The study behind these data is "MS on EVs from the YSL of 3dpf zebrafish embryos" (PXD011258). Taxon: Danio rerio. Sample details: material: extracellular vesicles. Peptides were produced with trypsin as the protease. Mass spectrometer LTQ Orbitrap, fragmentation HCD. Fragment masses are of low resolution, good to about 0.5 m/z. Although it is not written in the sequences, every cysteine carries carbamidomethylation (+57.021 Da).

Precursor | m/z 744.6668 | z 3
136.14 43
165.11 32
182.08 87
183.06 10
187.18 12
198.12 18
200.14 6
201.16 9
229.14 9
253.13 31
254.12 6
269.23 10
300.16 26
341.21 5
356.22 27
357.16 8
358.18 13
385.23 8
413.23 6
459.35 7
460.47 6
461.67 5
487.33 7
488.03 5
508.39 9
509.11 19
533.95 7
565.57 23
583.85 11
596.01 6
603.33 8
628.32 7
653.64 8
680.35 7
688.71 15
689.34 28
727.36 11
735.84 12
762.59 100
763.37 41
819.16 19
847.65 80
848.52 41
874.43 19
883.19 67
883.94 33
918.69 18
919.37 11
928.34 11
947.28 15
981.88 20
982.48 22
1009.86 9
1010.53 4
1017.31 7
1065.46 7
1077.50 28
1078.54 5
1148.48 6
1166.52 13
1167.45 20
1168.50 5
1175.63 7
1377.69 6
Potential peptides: {"AFHMDYYHTPLM[Oxidation]IGAAGSAY": 0.98}
Elemental formula: C102H142N24O29S2; Calculated monoisotopic mass: 2230.9816 Da; Backbone bonds with an ion: 14 of 19; Species: Danio rerio; Measured neutral mass: 2230.979 Da; Cleavage: one end was not made by the enzyme; Order not shown by the fragments: A1-H3, D5-Y7, P10-L11
Assigned peaks: Y immonium at 136.14, y1 at 182.08, b2-H2O at 201.16, y2 at 253.13, b3 at 356.22, b3 13C at 357.16, b4 at 487.33, b14^3 at 565.57, b9^2 at 583.85, b11^2 at 688.71, b12^2 at 762.59, b13^2 at 819.16, b14^2 at 847.65, b15^2 at 883.19, b16^2 at 918.69, b7 at 928.34, b17^2 at 947.28, b8 at 1065.46, b9-H2O at 1148.48, b9 at 1166.52, y12 at 1167.45, y12 13C at 1168.50